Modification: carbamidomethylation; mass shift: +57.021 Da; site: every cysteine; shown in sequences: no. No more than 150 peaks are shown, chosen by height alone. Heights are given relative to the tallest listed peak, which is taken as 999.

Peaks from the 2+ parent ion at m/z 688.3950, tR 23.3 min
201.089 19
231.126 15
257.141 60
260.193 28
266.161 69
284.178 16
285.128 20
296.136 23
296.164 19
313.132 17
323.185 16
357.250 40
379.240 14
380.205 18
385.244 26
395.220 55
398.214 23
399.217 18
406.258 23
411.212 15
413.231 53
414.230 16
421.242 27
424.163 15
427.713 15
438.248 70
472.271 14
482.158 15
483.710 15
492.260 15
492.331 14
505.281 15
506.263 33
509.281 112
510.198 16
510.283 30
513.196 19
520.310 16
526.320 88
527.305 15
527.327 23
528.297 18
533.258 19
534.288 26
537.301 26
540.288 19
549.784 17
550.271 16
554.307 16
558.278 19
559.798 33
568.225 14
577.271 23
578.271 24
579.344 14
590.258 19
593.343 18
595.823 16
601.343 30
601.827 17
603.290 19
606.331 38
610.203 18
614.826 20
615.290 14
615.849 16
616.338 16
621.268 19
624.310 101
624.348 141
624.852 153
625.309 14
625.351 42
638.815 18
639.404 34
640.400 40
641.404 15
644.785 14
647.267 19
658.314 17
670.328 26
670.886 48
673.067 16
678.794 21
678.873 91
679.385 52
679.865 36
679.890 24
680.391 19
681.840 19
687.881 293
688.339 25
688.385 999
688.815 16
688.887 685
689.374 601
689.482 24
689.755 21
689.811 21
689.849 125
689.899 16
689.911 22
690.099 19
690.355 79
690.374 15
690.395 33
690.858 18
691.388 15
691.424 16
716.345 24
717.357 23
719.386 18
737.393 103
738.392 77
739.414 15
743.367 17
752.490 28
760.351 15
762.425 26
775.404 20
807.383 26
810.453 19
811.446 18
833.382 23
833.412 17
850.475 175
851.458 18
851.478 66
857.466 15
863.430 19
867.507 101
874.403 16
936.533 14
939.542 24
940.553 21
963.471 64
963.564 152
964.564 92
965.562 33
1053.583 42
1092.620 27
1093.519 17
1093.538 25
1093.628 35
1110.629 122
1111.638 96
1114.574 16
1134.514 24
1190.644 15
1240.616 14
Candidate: KHFIILDAPGHK
ID confidence: 99%
PTMs: none; Molecular formula: C65H102N18O15; Calculated monoisotopic mass: 1374.7772 Da; Mass error: -1.3 ppm; Cleavages seen: 9 of 11; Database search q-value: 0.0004; Residues whose order the peaks leave open: P9-G10, H11-K12
Fragment assignments: 850.475 [y8], 624.852 [y11++ isotope], 963.564 [y9], 624.348 [y11++], 1110.629 [y10], 509.281 [y5], 737.393 [y7], 624.310 [y6], 867.507 [b7], 1111.638 [y10 isotope], 964.564 [y9 isotope], 526.320 [b4], 738.392 [y7 isotope], 438.248 [y4], 266.161 [b2], 851.478 [y8 isotope], 395.220 [b3-H2O], 413.231 [b3], 679.385 [precursor-H2O++], 625.351 [y11++ 2nd isotope], 606.331 [b11-H2O++], 1093.628 [b10 isotope], 639.404 [b5], 965.562 [y9 2nd isotope], 510.283 [y5 isotope], 752.490 [b6], 1092.620 [b10], 679.890 [precursor-H2O++ isotope], 527.327 [b4 isotope], 680.391 [precursor-H2O++ 2nd isotope], 719.386 [y7-H2O], 414.230 [b3 isotope], 323.185 [y3-H2O], 492.260 [y5-NH3], 625.309 [y6 isotope]

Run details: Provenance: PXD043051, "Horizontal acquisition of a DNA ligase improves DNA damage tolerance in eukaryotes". This one is from Adineta vaga. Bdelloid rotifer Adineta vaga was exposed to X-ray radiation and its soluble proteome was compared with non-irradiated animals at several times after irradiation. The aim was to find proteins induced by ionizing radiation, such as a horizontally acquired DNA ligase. Sample details: material: whole animal soluble protein extract. Digestion enzyme: trypsin. MS/MS acquired on timsTOF Pro.